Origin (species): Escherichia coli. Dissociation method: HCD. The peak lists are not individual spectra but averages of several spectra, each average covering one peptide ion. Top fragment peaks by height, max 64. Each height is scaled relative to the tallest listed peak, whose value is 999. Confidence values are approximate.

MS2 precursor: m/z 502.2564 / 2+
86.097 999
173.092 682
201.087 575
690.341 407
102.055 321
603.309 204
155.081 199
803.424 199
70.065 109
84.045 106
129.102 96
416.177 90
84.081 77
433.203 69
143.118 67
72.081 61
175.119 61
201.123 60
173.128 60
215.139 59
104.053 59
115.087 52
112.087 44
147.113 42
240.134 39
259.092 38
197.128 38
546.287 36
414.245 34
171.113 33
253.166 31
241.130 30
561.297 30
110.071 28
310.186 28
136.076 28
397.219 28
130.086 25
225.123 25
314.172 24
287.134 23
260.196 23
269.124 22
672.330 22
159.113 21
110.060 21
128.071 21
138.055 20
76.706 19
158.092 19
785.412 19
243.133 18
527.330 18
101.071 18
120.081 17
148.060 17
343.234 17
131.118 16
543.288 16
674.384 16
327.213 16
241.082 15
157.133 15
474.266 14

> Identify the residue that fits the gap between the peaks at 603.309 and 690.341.
The gap is 87.032, which matches serine (S), residue mass 87.032.

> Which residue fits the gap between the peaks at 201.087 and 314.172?
Measured gap 113.085 versus residue mass 113.084: a match to leucine or isoleucine (L/I).

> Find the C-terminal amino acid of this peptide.
Glutamate (E).

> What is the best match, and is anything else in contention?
{"AELSGIREE": "99%"}

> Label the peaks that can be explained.
Imm-L/I (86.10); a2 (173.09); b2 (201.09); y6 (690.34); Imm-E (102.06); y5 (603.31); y7 (803.42); Imm-E-H2O (84.05); y3-NH3 (416.18); y3 (433.20); internal GI-CO (143.12); internal LS (201.12); internal LS-CO (173.13); internal EL-CO (215.14); Imm-R-NH3 (112.09); y2-H2O (259.09); y4 (546.29); internal SGIR (414.25); internal GI (171.11); internal EL-H2O (225.12); b3 (314.17); y6-H2O (672.33); y7-H2O (785.41); internal EL (243.13); y1 (148.06); internal GIR (327.21)

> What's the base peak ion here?
That peak, m/z 86.097, is Imm-L/I: the immonium ion of leucine or isoleucine.

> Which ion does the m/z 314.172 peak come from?
The peak at m/z 314.172 belongs to b3, i.e. the first 3 residues (AEL), charge 1+.

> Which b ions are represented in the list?
b2 and b3.